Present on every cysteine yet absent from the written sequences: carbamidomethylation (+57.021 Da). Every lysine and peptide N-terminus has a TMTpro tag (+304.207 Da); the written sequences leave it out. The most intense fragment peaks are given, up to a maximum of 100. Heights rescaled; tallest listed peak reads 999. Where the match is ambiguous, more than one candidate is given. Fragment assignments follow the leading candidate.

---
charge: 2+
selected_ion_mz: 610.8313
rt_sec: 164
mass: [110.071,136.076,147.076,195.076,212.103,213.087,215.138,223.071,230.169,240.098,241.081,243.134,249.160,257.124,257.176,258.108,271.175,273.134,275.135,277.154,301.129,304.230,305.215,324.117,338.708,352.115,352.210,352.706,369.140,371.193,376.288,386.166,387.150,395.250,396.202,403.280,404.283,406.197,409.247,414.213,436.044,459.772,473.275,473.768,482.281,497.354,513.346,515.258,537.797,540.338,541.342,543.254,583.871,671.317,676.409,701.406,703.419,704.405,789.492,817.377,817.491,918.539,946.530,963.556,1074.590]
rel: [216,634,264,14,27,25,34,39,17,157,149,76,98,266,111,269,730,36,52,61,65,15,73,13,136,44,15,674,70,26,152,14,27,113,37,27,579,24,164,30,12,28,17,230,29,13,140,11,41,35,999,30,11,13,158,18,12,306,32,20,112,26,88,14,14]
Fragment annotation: 147.08 = y1 +Q, 275.14 = y2 +Q, 817.38 = y6, 404.28 = b1 +V, 541.34 = b2 +H, 704.41 = b3 +Y, 817.49 = b4 +L, 409.25 = b4²⁺, 946.53 = b5 +E, 473.77 = b5²⁺, 1074.59 = b6 +Q, 537.80 = b6²⁺, 257.12 = y2-H2O, 258.11 = y2-NH3, 386.17 = y3-H2O, 387.15 = y3-NH3, 376.29 = a1, 513.35 = a2, 676.41 = a3, 789.49 = a4, 918.54 = a5, 215.14 = int(LE-CO), 243.13 = int(LE), 249.16 = int(YL-CO), 273.13 = int(HY-CO), 277.15 = int(YL), 301.13 = int(HY), 371.19 = int(LEQ), 406.20 = int(YLE), 414.21 = int(HYL), 543.25 = int(HYLE), 110.07 = imm H, 136.08 = imm Y, 305.22 = cleaved tag
Peptide call: VHYLEQQ
Estimated probability: 98%
Formula: C49[13C]7H86N12[15N]2O16; Theoretical neutral mass: 1219.6522 Da; Backbone bonds with an ion: 6 of 6; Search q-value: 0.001; Protein: Neurofilament medium polypeptide (NEFM, P07197); Organism: Homo sapiens; Measured neutral mass: 1219.648 Da; Peptide ends: one end was not made by the enzyme; Order taken from the database: none

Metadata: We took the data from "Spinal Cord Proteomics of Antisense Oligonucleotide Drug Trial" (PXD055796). Taxon: Homo sapiens. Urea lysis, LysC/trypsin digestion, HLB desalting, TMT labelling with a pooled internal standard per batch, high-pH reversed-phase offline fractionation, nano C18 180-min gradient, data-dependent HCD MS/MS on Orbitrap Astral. Sample details: run type: fraction series; material: spinal cord tissue; extract: high-pH reversed-phase peptide fraction; fraction: 62. The proteins underwent trypsin digestion. Tandem mass spectra were obtained on Orbitrap Astral by means of HCD fragmentation.